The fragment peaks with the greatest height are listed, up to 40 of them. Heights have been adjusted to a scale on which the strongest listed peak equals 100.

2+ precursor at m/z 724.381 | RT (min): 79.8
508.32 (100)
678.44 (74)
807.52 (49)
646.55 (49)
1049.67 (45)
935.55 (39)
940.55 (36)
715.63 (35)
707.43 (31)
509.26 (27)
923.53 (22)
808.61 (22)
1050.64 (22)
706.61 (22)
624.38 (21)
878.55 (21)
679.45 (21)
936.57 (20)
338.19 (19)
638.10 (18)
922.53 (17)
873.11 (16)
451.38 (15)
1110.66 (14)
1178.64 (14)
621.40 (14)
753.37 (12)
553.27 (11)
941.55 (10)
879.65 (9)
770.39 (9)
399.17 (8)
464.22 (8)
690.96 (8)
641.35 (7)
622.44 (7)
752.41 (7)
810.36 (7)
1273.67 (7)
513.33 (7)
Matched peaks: 338.19: y2; 451.38: y3; 508.32: y4; 621.40: y5; 678.44: y6; 807.52: y7; 878.55: y8; 935.55: y9; 1049.67: y10; 1178.64: y11; 646.55: y12^2; 399.17: b4; 513.33: b5; 641.35: b7; 770.39: b8; 940.55: b10; 1110.66: b12; 1273.67: b13; 553.27: b6-NH3; 624.38: b7-NH3; 752.41: b8-H2O; 753.37: b8-NH3; 810.36: b9-NH3; 922.53: b10-H2O; 923.53: b10-NH3; 715.63: prec-H2O^2; 509.26: y4+i; 622.44: y5+i; 679.45: y6+i; 808.61: y7+i; 879.65: y8+i; 936.57: y9+i; 941.55: b10+i; 1050.64: y10+i
Top candidate: GVLENGAEGIGLYR [very high]
Intensity explained: 89%
Backbone bonds with an ion: 12 of 13
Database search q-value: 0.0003
From protein: Phosphoenolpyruvate-protein phosphotransferase (HNR31_000980, A0A7W0BY37)
Residues: 284-297

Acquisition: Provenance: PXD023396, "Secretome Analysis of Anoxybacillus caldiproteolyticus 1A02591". In terms of species, the sample is from Thermaerobacillus caldiproteolyticus. Conditions of this sample: strain: 1A02591; material: culture supernatant (secretome); medium: casein medium (0.3% casein, 0.2% yeast extract, artificial seawater, pH 7.5); time: 12 h growth at 55°C; extract: TCA/acetone precipitated proteins, trypsin digest; genome: JAEILW000000000. Digested with trypsin. The measurements used LTQ Orbitrap Elite as the mass spectrometer and CID for fragmentation. Fragment tolerance: 0.5 m/z.